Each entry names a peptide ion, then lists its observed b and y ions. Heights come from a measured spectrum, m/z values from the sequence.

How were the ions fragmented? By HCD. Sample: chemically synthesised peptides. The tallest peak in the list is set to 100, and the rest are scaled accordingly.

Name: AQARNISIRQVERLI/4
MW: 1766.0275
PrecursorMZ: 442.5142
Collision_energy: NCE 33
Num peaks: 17
132.102 3 y1
200.103 5 b2
245.186 1 y2
401.287 2 y3
457.283 4 y7 2+
499.639 4 y12 3+
513.825 10 y8 2+
523.318 100 y13 3+
530.330 4 y4
541.284 6 b5
557.341 37 y9 2+
566.004 52 y14 3+
613.883 4 y10 2+
629.398 3 y5
654.368 2 b6
670.904 8 y11 2+
757.457 4 y6

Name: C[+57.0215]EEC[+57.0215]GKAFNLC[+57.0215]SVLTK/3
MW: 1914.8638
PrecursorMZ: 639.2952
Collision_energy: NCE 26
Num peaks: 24
147.113 12 y1
248.160 15 y2
290.081 51 b2
361.245 12 y3
410.733 9 y7 2+
418.157 4 b7 2+
419.123 18 b3
467.755 4 y8 2+
491.691 10 b8 2+
547.345 20 y5
548.713 10 b9 2+
579.154 5 b4
605.255 10 b10 2+
669.366 25 y12 2+
707.376 61 y6
749.381 42 y13 2+
813.903 100 y14 2+
820.460 33 y7
835.307 12 b7
878.424 13 y15 2+
934.503 22 y8
982.376 5 b8
1081.571 5 y9
1152.608 7 y10

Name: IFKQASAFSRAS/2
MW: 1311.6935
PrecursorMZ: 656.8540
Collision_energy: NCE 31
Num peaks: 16
261.160 10 b2
389.255 6 b3
420.220 8 y4
517.313 16 b4
526.778 55 y10 2+
567.289 9 y5
568.814 5 b10 2+
588.350 5 b5
600.312 20 y11 2+
604.333 4 b11 2+
638.326 13 y6
725.358 46 y7
796.395 75 y8
924.453 100 y9
1052.548 35 y10
1199.617 5 y11

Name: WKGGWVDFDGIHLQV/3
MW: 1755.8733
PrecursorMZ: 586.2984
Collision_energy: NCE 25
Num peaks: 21
118.086 33 y1
315.182 17 b2
357.690 18 b6 2+
415.203 56 b7 2+
429.224 5 b4
464.748 27 y8 2+
488.737 14 b8 2+
496.288 37 y4
522.261 9 y9 2+
546.251 24 b9 2+
609.372 9 y5
615.304 42 b5
666.393 70 y6
699.833 13 b12 2+
714.372 32 b6
756.375 14 b13 2+
781.420 100 y7
820.404 72 b14 2+
829.399 88 b7
928.489 52 y8
1043.516 72 y9

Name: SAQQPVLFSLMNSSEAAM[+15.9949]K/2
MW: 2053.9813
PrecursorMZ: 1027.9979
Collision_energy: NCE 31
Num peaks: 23
147.113 8 y1
159.076 62 b2
287.135 100 b3
294.148 32 y2
365.185 20 y3
415.194 62 b4
436.222 65 y4
512.246 10 b5
565.265 19 y5
611.315 18 b6
652.297 21 y6
722.844 5 y13 2+
724.399 14 b7
739.329 25 y7
853.372 46 y8
871.467 7 b8
984.412 45 y9
1097.497 30 y10
1184.529 86 y11
1331.597 69 y12
1444.681 36 y13
1543.750 13 y14
1640.802 77 y15

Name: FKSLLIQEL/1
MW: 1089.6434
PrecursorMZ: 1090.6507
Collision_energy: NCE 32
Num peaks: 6
276.171 37 b2
476.287 44 b4
589.371 100 b5
702.455 92 b6
830.513 41 b7
959.556 22 b8

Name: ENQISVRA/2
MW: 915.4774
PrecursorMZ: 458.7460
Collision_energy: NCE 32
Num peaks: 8
244.093 5 b2
246.156 11 y2
345.224 9 y3
372.151 6 b3
432.257 100 y4
545.341 46 y5
673.399 21 y6
787.442 3 y7

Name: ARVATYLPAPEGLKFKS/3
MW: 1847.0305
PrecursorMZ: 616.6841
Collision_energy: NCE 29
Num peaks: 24
106.050 1 y1
234.145 3 y2
331.685 5 b6 2+
381.213 3 y3
388.227 17 b7 2+
436.753 12 b8 2+
453.258 86 y8 2+
472.272 2 b9 2+
488.777 3 y9 2+
499.299 8 b5
509.308 5 y4
537.303 39 y10 2+
593.845 3 y11 2+
622.392 1 y5
662.362 75 b6
679.414 12 y6
775.446 100 b7
807.954 1 b15 2+
808.456 8 y7
872.499 2 b8
905.509 67 y8
943.536 29 b9
976.546 11 y9
1073.599 29 y10

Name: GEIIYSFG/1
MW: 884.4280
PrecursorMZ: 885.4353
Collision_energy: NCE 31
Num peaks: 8
187.071 20 b2
223.108 24 y2
300.155 100 b3
310.140 8 y3
413.239 21 b4
473.203 6 y4
576.303 3 b5
663.335 2 b6